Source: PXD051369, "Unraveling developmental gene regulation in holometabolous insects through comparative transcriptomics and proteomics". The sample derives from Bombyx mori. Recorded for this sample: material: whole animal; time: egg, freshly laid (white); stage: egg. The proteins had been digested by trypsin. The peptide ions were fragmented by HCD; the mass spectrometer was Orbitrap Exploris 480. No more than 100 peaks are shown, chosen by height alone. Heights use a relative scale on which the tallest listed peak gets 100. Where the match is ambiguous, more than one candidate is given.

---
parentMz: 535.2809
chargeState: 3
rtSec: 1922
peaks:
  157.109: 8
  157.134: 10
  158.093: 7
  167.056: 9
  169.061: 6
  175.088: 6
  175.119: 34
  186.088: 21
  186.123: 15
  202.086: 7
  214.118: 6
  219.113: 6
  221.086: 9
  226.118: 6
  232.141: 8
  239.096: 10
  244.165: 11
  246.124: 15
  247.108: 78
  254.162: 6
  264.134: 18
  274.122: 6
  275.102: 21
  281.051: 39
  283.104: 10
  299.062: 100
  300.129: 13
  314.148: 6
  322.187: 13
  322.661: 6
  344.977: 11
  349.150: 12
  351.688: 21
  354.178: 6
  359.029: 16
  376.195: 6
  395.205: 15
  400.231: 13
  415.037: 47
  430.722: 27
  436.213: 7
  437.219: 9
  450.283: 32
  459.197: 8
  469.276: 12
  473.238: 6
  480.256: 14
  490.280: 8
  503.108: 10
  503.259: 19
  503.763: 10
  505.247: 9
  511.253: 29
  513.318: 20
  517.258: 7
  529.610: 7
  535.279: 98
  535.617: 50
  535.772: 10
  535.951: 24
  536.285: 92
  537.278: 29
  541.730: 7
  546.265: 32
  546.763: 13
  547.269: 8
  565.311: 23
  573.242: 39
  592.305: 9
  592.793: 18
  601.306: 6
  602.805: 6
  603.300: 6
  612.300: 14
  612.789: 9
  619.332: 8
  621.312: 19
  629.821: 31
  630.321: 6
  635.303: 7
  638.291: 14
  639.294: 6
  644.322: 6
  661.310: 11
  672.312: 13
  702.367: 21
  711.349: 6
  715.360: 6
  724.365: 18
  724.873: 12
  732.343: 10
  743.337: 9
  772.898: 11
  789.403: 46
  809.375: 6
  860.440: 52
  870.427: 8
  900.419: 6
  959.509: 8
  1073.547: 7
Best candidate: RPPREPNEDLPQR
Confidence: 0.90
Alternatives: n/a
Molecular formula: C67H110N24O22; Backbone bonds with an ion: 6 of 12; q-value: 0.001
Fragment matches: y1 175.119, y3 400.231, y4 513.318, y7(2+) 436.213, y12(2+) 724.365, b2 254.162, b9(2+) 546.265, b10(2+) 602.805, b12(2+) 715.360, y1-18 157.109, y1-17 158.093, b4-17 490.280, b5-17 619.332, prec-17(3+) 529.610, prec(3+) 535.279, prec(3+) iso1 535.617, prec(3+) iso2 535.951, b9(2+) iso1 546.763, b9(2+) iso2 547.269, y12(2+) iso1 724.873